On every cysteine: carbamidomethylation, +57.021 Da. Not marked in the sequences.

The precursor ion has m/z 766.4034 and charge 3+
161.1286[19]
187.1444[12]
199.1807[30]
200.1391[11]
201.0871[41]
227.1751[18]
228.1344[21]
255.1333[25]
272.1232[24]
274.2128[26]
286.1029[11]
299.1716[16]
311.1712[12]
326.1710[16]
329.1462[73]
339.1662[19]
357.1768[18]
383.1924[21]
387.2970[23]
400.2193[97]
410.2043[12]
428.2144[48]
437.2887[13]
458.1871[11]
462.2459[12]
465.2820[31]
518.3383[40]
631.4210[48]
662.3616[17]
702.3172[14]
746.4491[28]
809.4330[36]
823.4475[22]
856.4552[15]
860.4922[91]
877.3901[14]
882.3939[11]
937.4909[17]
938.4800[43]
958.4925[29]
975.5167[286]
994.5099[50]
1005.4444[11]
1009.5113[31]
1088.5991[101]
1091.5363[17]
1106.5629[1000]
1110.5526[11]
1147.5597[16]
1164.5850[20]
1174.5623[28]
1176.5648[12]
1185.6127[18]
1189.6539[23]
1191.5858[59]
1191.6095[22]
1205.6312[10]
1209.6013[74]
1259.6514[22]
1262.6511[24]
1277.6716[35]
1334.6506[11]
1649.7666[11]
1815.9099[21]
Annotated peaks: nothing assigned
Potential peptides: unknown
Precursor neutral mass: 2296.188 Da

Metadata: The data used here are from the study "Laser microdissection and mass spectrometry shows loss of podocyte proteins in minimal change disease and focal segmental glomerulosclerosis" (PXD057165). Sample source (organism): Homo sapiens. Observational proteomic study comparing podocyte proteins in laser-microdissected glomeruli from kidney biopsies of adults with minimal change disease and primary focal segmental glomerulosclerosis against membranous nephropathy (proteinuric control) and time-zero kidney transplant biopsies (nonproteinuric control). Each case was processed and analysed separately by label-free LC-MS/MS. Sample details: material: kidney glomeruli (laser-microdissected, FFPE biopsy); clinical group: membranous nephropathy. Protease used: trypsin. Measurements were performed with Q Exactive as the instrument.